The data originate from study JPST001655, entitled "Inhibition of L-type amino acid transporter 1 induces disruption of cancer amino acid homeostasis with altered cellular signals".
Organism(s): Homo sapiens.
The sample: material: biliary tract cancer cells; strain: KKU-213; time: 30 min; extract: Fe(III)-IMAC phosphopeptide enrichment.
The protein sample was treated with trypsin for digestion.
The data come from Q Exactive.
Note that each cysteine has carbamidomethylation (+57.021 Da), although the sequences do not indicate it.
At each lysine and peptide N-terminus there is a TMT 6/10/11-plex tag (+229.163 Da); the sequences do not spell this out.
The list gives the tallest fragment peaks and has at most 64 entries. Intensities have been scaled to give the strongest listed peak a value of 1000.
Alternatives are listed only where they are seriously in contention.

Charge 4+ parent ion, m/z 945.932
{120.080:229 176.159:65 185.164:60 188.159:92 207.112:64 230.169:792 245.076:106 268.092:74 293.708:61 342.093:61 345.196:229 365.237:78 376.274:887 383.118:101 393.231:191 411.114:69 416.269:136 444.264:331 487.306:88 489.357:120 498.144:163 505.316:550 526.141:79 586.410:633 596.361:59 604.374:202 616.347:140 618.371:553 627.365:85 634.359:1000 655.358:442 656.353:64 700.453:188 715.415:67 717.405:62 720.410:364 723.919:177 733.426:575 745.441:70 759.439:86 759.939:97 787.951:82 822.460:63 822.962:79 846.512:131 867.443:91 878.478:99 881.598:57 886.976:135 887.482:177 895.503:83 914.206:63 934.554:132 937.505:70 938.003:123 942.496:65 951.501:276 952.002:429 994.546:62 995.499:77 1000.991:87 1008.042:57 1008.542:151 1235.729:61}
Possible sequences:
1. YLVDGTKPNAGS[Phospho]EEIS[Phospho]S[Phospho]EDDELVEEK, probability 98%
Chemical formula: C144[13C]12H252N32[15N]3O66P3; Monoisotopic mass: 3779.6965 Da; Explained intensity: 60%; Bonds covered: 12 of 25; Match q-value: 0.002; From protein: Protein AATF (AATF, Q9NY61); Protein's organism: Homo sapiens; Measured neutral mass: 3779.699 Da
Peak annotations: intact tag at 230.169, internal ED at 245.076, a1 at 365.237, y1 at 376.274, b1 at 393.231, y2-H2O at 487.306, y2 at 505.316, y3-H2O at 616.347, b7++ at 618.371, y3 at 634.359, y4-H2O at 715.415, b4 at 720.410, b9++ at 723.919, y4 at 733.426, b10++ at 759.439, b10++ isotope at 759.939, b11++ at 787.951, b12-H3PO4++ at 822.460, b12-H3PO4++ isotope at 822.962, y5 at 846.512, b6 at 878.478, b13-H3PO4++ at 886.976, b13-H3PO4++ isotope at 887.482, b14-H3PO4++ at 951.501, b14-H3PO4++ isotope at 952.002, b15-H3PO4++ at 1008.042, b7 at 1235.729